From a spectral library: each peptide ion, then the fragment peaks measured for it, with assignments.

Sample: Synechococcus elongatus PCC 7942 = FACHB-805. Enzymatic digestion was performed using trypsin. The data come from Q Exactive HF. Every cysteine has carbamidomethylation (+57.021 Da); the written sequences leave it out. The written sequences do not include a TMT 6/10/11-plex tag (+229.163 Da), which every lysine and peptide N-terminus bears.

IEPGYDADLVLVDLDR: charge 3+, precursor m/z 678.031
(110.0717; 6.8)
(112.0874; 7.3) Imm-R-NH3
(115.0870; 4.8)
(116.0710; 6.8)
(120.0811; 21.3)
(136.0759; 91.3) Imm-Y
(155.0816; 6.1) int(PG)
(158.0926; 13.5) y1-NH3
(159.0766; 11.6) int(DA-CO)
(159.0919; 4.5)
(175.1191; 92.2) y1
(183.1494; 5.3)
(185.1651; 24.0) int(LV-CO)
(187.0715; 17.6) int(DA)
(201.1236; 19.6) int(DL-CO)
(212.1033; 4.9)
(213.1599; 16.4) int(LV)
(229.1185; 14.9) int(DL)
(230.1704; 55.6) intact tag
(248.1809; 18.9)
(253.1912; 6.9)
(273.1194; 15.3) y2-NH3
(279.0977; 10.8) int(YD)
(290.1462; 6.9) y2
(302.0984; 15.1) int(DAD)
(315.2595; 14.1) a1
(328.1867; 15.6) int(DLV)
(343.2543; 30.8) b1
(376.2759; 21.3)
(386.2032; 5.9) y3-NH3
(392.0943; 7.7)
(403.2301; 52.6) y3
(433.1719; 23.6) int(PGYD)
(433.2969; 5.0)
(444.3022; 9.6) a2
(452.7347; 5.0)
(472.2971; 100.0) b2
(473.3288; 9.6)
(501.2302; 6.0) y4-NH3
(518.2573; 22.9) y4
(550.3047; 4.5)
(569.3495; 4.7) b3
(571.8448; 4.7)
(575.3370; 7.4)
(608.3601; 7.9) b4-H2O
(617.3256; 38.6) y5
(619.2359; 14.3) int(PGYDAD)
(624.3404; 6.5)
(626.3713; 58.0) b4
(647.3203; 13.9)
(650.3704; 12.5)
(714.3604; 8.9)
(730.4097; 64.9) y6
(735.4597; 4.6)
(761.4394; 11.2) a5
(763.4550; 7.8)
(777.4331; 5.5)
(789.4342; 25.0) b5
(829.4778; 30.4) y7
(904.4615; 32.2) b6
(942.5629; 6.5) y8
(1057.5889; 5.5) y9
(1090.5260; 77.0) b8
(1203.6110; 9.2) b9
Confidence: secure, 99%

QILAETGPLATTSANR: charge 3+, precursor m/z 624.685
(110.0717; 8.2)
(112.0874; 6.9) Imm-R-NH3
(116.0710; 7.5)
(120.0811; 17.9)
(136.0758; 21.0)
(155.0816; 12.1)
(158.0926; 8.4) y1-NH3
(173.0922; 7.3)
(173.1498; 6.6)
(175.1191; 37.9) y1
(176.1597; 7.8)
(183.1494; 18.6)
(188.1597; 10.1)
(193.6339; 8.5)
(211.1441; 8.6)
(213.0870; 6.2)
(230.1703; 100.0) intact tag
(248.1809; 18.1)
(289.2072; 10.2)
(315.2595; 7.1)
(317.2022; 39.4)
(343.2541; 10.0)
(358.2287; 25.8) b1
(359.2126; 7.1)
(376.2758; 20.7)
(430.2865; 6.1)
(431.2815; 10.5)
(447.2308; 9.1) y4
(471.3130; 32.4) b2
(487.3076; 13.5)
(534.3450; 10.4)
(535.3484; 11.0)
(542.3142; 9.4)
(544.2928; 15.6)
(548.2786; 11.8) y5
(567.3346; 8.8)
(584.3970; 41.3) b3
(600.3912; 7.3)
(601.3948; 8.3)
(627.4033; 10.9)
(646.3605; 7.5)
(647.4293; 7.8)
(648.4321; 8.2)
(649.3265; 22.5) y6
(655.4341; 25.9) b4
(657.3770; 21.0)
(702.3530; 7.2) y7-H2O
(720.3634; 26.5) y7
(740.4869; 10.4)
(765.9522; 8.9)
(770.4602; 21.4)
(784.4760; 14.7) b5
(809.4253; 6.6)
(818.5396; 8.3)
(833.4478; 8.7) y8
(858.4608; 7.2)
(859.9709; 6.8)
(924.5352; 9.0) b7-H2O
(930.5004; 10.4) y9
(942.5460; 12.1) b7
(1089.6890; 6.2)
(1090.6927; 18.0)
(1091.6937; 19.8)
(1133.6642; 8.3)
Confidence: secure, 99%

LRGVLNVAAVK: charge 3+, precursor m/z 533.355
(110.0719; 20.5)
(112.0875; 5.7) Imm-R-NH3
(115.0871; 9.1)
(120.0813; 24.8)
(136.0760; 17.9)
(143.1182; 13.3) int(VA-CO)
(158.0927; 7.4)
(159.0920; 6.0)
(171.1130; 7.1) int(VA)
(173.1499; 8.4)
(175.1192; 31.4)
(186.1241; 8.2)
(186.1532; 5.7)
(197.1288; 6.7)
(200.1396; 13.5) int(LN-CO)
(221.1603; 9.8)
(222.1569; 9.7)
(228.1346; 9.6) int(LN)
(230.1705; 87.7) intact tag
(248.1811; 34.1)
(250.1815; 7.0) b2++
(264.6949; 6.3)
(278.6925; 8.5) b3++
(301.2075; 5.9)
(305.7157; 7.7)
(314.2290; 16.2)
(343.2543; 9.0) b1
(370.7712; 23.8)
(376.2760; 100.0) y1
(384.7680; 11.1) b5++
(427.7927; 23.7)
(433.2773; 13.3) b6-NH3++
(441.7900; 94.1) b6++
(475.3445; 53.9) y2
(477.3269; 56.4)
(490.8326; 6.3)
(491.3242; 31.8) b7++
(505.3172; 9.0)
(512.8456; 8.2)
(526.8431; 37.3) b8++
(539.3508; 13.5) b3-NH3
(546.3817; 71.4) y3
(562.3619; 20.4) b9++
(610.4241; 8.8)
(617.4188; 64.3) y4
(627.4511; 6.2)
(638.4191; 36.0) b4-NH3
(716.4871; 8.5) y5
(720.9673; 10.8)
(721.9714; 12.9)
(722.4714; 18.3)
(740.5347; 6.3) a5
(751.5032; 16.9) b5-NH3
(768.5295; 8.9) b5
(854.5781; 7.8) a6
(865.5464; 26.0) b6-NH3
(882.5729; 44.0) b6
(953.6469; 14.4) a7
(981.6412; 5.5) b7
(1024.6833; 6.3) a8
(1052.6790; 6.8) b8
(1095.7213; 10.7) a9
(1123.7169; 7.7) b9
(1194.7904; 8.0)
Confidence: secure, 99%